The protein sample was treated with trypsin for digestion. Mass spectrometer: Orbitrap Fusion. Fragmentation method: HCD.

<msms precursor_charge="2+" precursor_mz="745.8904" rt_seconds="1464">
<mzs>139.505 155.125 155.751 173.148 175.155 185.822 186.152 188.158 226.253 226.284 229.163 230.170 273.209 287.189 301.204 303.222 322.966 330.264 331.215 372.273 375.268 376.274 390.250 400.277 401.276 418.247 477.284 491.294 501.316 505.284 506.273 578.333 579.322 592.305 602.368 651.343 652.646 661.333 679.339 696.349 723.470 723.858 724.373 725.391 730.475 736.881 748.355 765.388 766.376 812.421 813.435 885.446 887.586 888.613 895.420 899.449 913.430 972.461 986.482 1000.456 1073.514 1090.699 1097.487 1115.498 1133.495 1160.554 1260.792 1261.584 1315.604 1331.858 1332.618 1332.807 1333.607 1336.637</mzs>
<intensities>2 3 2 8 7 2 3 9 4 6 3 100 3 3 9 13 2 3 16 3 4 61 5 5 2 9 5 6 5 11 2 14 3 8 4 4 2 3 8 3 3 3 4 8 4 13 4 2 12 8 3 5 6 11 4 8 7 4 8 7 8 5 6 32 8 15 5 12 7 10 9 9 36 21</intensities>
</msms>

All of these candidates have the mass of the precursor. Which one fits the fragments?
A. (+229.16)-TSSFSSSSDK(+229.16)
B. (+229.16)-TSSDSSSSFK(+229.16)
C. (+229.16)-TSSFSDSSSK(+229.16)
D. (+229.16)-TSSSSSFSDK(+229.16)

Answer: D
The counts of b and y ions that match are 11 for A, 8 for B, 8 for C and 17 for D.

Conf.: 99%
Identified fragments: 230.170 cleaved tag | 303.222 a1 | 331.215 b1 | 376.274 y1 | 390.250 a2 | 418.247 b2 | 477.284 a3 | 491.294 y2 | 505.284 b3 | 578.333 y3 | 592.305 b4 | 651.343 a5 | 661.333 b5-H2O | 679.339 b5 | 725.391 y4 | 736.881 p-H2O^2+ | 748.355 b6-H2O | 766.376 b6 | 812.421 y5 | 885.446 a7 | 895.420 b7-H2O | 899.449 y6 | 913.430 b7 | 986.482 y7 | 1000.456 b8 | 1073.514 y8 | 1097.487 b9-H2O | 1115.498 b9 | 1160.554 y9